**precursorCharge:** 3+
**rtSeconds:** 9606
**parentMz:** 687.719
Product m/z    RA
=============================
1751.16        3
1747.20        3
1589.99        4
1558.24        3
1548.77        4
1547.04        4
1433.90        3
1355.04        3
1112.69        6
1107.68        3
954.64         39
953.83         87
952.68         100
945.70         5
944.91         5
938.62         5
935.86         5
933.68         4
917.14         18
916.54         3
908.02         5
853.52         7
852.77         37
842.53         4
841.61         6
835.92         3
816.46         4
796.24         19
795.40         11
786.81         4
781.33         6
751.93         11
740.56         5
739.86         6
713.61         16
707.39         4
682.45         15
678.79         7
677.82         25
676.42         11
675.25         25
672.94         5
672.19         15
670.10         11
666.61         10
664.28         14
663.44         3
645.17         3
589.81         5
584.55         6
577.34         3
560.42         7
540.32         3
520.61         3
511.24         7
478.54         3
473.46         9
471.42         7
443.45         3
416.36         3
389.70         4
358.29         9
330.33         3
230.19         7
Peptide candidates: unidentified
Neutral mass: 2060.135 Da

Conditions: The material is from Mus musculus. Experimental condition: strain: Diversity Outbred; material: heart; mixed in run: 10 mice of ages 6, 12 and 18 months, both sexes. The protease here was trypsin. How were the spectra acquired? On Orbitrap Fusion, using CID. Fragment m/z values are accurate only to about 0.5.